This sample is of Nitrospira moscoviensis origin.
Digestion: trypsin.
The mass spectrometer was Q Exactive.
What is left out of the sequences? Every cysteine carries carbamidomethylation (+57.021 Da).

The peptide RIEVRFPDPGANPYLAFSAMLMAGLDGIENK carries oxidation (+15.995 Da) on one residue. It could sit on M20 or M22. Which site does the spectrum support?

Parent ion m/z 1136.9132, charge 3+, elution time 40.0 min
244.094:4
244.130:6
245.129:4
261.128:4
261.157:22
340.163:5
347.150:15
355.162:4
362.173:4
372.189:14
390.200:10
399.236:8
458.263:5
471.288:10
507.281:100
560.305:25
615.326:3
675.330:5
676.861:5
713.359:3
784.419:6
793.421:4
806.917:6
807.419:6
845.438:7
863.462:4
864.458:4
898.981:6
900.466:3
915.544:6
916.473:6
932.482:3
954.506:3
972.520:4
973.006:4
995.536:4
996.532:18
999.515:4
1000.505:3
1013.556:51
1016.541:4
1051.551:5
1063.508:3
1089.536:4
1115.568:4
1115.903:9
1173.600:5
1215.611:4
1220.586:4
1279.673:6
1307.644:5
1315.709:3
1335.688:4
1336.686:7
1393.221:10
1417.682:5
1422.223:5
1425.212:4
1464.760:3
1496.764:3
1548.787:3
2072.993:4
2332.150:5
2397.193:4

Modified at M22: RIEVRFPDPGANPYLAFSAMLM(+15.99)AGLDGIENK. y10+ at 1063.508 and b21++ at 1173.600 will fit M22 but will not fit M20.

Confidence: high
Fragment matches:
- internal-EN, 244.094
- y2-NH3+, 244.130
- internal-FP, 245.129
- internal-LM(+15.99), 261.128
- y2+, 261.157
- internal-PGAN, 340.163
- y3-H2O+, 372.189
- y3+, 390.200
- b3+, 399.236
- b8++, 507.281
- y5+, 560.305
- y6+, 675.330
- b12++, 676.861
- b14++, 806.917
- b14++ isotope, 807.419
- y8+, 845.438
- b15++, 863.462
- b16++, 898.981
- y9+, 916.473
- b17++, 972.520
- b8-H2O+, 995.536
- b8-NH3+, 996.532
- y10-CH4SO+, 999.515
- b8+, 1013.556
- b19++, 1051.551
- y10+, 1063.508
- b21++, 1173.600
- y12+, 1307.644
- b12-NH3+, 1335.688
- b12-NH3+ isotope, 1336.686
- b26++, 1425.212
- y28-H2O++, 1496.764
- y15-CH4SO+, 1548.787